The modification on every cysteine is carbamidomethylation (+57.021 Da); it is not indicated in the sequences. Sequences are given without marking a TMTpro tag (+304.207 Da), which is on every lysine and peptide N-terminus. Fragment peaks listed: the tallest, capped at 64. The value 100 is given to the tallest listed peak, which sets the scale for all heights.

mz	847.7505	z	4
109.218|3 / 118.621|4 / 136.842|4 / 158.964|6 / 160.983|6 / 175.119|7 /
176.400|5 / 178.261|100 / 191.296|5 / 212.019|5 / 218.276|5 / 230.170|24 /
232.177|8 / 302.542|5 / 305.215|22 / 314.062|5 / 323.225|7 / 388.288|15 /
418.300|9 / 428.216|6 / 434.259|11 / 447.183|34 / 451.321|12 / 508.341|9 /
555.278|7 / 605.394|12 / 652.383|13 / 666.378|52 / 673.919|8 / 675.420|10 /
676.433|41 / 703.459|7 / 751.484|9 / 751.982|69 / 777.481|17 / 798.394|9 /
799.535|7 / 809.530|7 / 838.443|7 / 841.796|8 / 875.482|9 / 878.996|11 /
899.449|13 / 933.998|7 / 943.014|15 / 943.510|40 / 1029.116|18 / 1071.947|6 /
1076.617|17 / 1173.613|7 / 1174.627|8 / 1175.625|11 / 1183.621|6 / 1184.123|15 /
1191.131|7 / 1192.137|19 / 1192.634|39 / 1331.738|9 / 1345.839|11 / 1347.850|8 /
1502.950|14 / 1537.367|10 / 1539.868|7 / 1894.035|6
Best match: ESNYTKPGGTLEPPVKTPAGK, 99%
PTMs: only the fixed ones
Calculated monoisotopic mass: 3386.9556 Da
Precursor error: +5.1 ppm
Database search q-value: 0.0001
Residues the ladder does not order: S2-Y4, P7-L11, P14-V15, P18-A19
Fragment matches:
  751.982 y9++
  666.378 b6++
  676.433 y4
  943.510 b12++
  305.215 cleaved tag
  1029.116 y15++
  777.481 y5
  1502.950 y9
  899.449 b5
  605.394 y6++
  451.321 y1
  434.259 b1
  878.996 b11++
  1331.738 b6
  508.341 y2
  798.394 b4
  703.459 y8++
  555.278 int. PGGTLE

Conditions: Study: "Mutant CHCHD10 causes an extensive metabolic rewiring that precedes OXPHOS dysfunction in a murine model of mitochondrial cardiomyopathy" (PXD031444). This one is from Mus musculus. Conditions of this sample: material: heart. Proteolytic enzyme: trypsin. Spectra from Orbitrap Fusion Lumos, fragmentation method HCD.